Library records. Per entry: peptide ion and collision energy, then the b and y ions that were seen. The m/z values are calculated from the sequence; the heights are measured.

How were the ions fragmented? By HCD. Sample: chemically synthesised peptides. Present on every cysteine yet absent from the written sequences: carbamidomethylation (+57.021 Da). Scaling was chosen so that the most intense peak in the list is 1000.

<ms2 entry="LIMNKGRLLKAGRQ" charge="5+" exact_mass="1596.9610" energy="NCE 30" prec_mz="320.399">
<x>147.076 216.122 227.175 303.178 360.199 376.244 414.258 431.236 457.938 499.815 559.331 563.862 620.883 672.415 785.499</x>
<rel>61 51 89 170 398 106 376 903 265 1000 322 999 931 57 165</rel>
<label>"y1" "y4^2" "b2" "y2" "y3" "y10^3" "y11^3" "y4" "y12^3" "y9^2" "y5" "y10^2" "y11^2" "y6" "y7"</label>
</ms2>

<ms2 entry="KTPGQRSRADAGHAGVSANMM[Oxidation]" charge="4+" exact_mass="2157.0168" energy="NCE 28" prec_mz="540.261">
<x>166.053 297.094 411.137 454.904 478.583 497.591 530.613 549.294 559.624 583.303 613.323 621.317 664.998 681.853 745.882 795.416 874.451 931.472</x>
<rel>372 135 7 32 24 49 78 16 59 94 8 1000 226 32 14 22 18 107</rel>
<label>"y1" "y2" "y3" "b13^3" "b14^3" "b15^3" "b16^3" "b10^2" "b17^3" "b18^3" "b12^2" "b19^3" "b20^3" "b13^2" "b15^2" "b16^2" "b18^2" "b19^2"</label>
</ms2>

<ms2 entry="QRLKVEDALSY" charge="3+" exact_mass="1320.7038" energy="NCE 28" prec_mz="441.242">
<x>182.081 269.113 285.167 377.732 398.251 435.246 470.764 526.346 527.306 570.822 625.414 754.457 869.484 940.521</x>
<rel>1000 376 32 53 44 236 219 54 131 84 41 82 50 23</rel>
<label>"y1" "y2" "b2" "b6^2" "b3" "b7^2" "b8^2" "b4" "b9^2" "b10^2" "b5" "b6" "b7" "b8"</label>
</ms2>

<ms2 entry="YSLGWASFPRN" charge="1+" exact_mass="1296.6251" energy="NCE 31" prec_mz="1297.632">
<x>386.215 533.283 620.315 678.325 765.357 912.425 1165.579</x>
<rel>1000 709 790 817 529 564 892</rel>
<label>"y3" "y4" "y5" "b6" "b7" "b8" "b10"</label>
</ms2>

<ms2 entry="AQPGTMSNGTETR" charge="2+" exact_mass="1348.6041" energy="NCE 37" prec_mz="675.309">
<x>175.119 200.103 276.167 563.278 575.761 677.321 764.353 895.394 996.441 1053.463 1150.516</x>
<rel>79 315 246 154 224 150 494 276 215 466 1000</rel>
<label>"y1" "b2" "y2" "y5" "y11^2" "y6" "y7" "y8" "y9" "y10" "y11"</label>
</ms2>

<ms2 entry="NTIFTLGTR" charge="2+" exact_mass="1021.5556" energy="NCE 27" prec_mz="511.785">
<x>175.119 216.098 274.164 276.167 329.182 333.188 347.698 404.240 446.272 454.764 476.250 547.320 577.298 690.382 694.388 807.472 908.520</x>
<rel>15 278 2 13 111 107 9 10 86 4 11 269 5 2 1000 471 14</rel>
<label>"y1" "b2" "y5^2" "y2" "b3" "y3" "y6^2" "y7^2" "y4" "y8^2" "b4" "y5" "b5" "b6" "y6" "y7" "y8"</label>
</ms2>

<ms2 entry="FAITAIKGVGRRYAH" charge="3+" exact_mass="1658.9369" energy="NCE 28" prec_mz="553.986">
<x>156.077 219.113 227.114 332.197 433.245 458.249 504.282 522.297 578.839 614.357 664.881 702.379 721.423 756.942</x>
<rel>435 330 20 41 20 27 17 48 135 287 1000 21 900 341</rel>
<label>"y1" "b2" "y2" "b3" "b4" "y8^2" "b5" "y9^2" "y10^2" "y11^2" "y12^2" "y5" "y13^2" "y14^2"</label>
</ms2>

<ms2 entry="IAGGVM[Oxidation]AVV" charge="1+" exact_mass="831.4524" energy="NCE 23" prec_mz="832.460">
<x>217.155 398.240 435.227 534.296 545.275 591.317 616.312 648.339 715.381 719.376</x>
<rel>18 65 266 35 277 16 608 210 1000 41</rel>
<label>"y2" "b5" "y4" "y5" "b6" "y6" "b7" "y7" "b8" "y8"</label>
</ms2>

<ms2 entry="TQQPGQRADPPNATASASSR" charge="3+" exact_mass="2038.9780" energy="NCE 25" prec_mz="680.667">
<x>175.119 230.114 262.151 289.648 349.183 358.172 398.707 420.220 434.225 455.225 481.239 491.739 507.252 512.246 529.765 540.265 578.289 587.278 588.791 640.305 645.813 679.337 681.331 700.847 731.855 750.374 764.877 767.374 793.388 796.406 810.890 841.914 846.408 864.417 867.443 905.943 933.440 961.470 969.972 982.470 1058.522 1079.523 1173.549 1244.587 1290.619 1361.656</x>
<rel>2 355 3 2 8 251 4 19 8 5 32 114 64 3 581 39 65 13 17 5 18 78 406 25 19 42 6 14 30 2 7 1000 3 34 11 361 6 65 2 232 196 10 4 2 2 3</rel>
<label>"y1" "b2" "y2" "y6^2" "y3" "b3" "b7^2" "y4" "b8^2" "b4" "y10^2" "b9^2" "y5" "b5" "y11^2" "b10^2" "y6" "y12^2" "b11^2" "b6" "b12^2" "y7" "b13^2" "y14^2" "b14^2" "y8" "y15^2" "b15^2" "y16^2" "b7" "b16^2" "y17^2" "b17^2" "y9" "b8" "y18^2" "b19^2" "y10" "y19^2" "b9" "y11" "b10" "y12" "y13" "b12" "b13"</label>
</ms2>

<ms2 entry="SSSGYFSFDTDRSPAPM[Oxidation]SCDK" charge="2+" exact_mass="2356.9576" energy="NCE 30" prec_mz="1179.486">
<x>147.113 262.140 422.170 482.188 509.202 629.257 753.291 865.361 921.380 938.896 978.384 1048.920 1048.938 1164.514 1350.560 1380.588 1437.592 1605.682 1729.716</x>
<rel>131 115 302 202 447 119 1000 223 139 177 126 133 133 276 247 256 193 686 174</rel>
<label>"y1" "y2" "y3" "b5" "y4" "b6" "y6" "y15^2" "y8" "y16^2" "b9" "b19^2" "y18^2" "y10" "b12" "y12" "b13" "b15" "y15"</label>
</ms2>

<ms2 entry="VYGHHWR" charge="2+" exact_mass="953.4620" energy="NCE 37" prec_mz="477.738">
<x>175.119 318.162 346.672 361.198 428.204 498.257 635.316 692.338 855.401</x>
<rel>497 326 145 459 174 869 251 1000 362</rel>
<label>"y1" "y4^2" "y5^2" "y2" "y6^2" "y3" "y4" "y5" "y6"</label>
</ms2>

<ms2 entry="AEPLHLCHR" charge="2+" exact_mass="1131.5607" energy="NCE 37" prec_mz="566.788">
<x>175.119 201.087 298.140 312.178 361.679 418.221 466.748 472.209 479.732 531.269 548.283 585.293 661.367 722.352 821.397 835.436 932.488</x>
<rel>857 186 71 79 1000 209 551 409 10 19 26 718 13 731 11 214 384</rel>
<label>"y1" "b2" "b3" "y2" "y5^2" "y6^2" "y7^2" "y3" "b8^2" "y8^2" "b5" "y4" "b6" "y5" "b7" "y6" "y7"</label>
</ms2>

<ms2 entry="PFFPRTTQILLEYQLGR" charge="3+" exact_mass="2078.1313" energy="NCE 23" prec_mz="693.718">
<x>175.119 232.140 245.128 318.677 345.224 383.198 392.197 424.227 439.740 473.283 488.256 496.282 544.798 552.824 601.340 636.346 657.882 722.403 746.398 765.389 803.935 844.478 847.446 867.964 878.473 918.012 924.506 975.505 991.547 991.557 1088.589 1104.641 1201.673 1314.757 1443.799</x>
<rel>66 196 522 66 180 28 215 20 184 241 464 133 1000 48 981 609 382 357 22 727 43 347 34 64 652 502 37 139 371 371 205 32 91 24 18</rel>
<label>"y1" "y2" "b2" "y5^2" "y3" "y6^2" "b3" "b7^2" "y7^2" "y4" "b8^2" "y8^2" "b9^2" "y9^2" "b10^2" "y5" "b11^2" "b12^2" "b6" "y6" "b13^2" "y14^2" "b7" "b14^2" "y7" "y15^2" "b15^2" "b8" "y16^2" "y8" "b9" "y9" "b10" "b11" "b12"</label>
</ms2>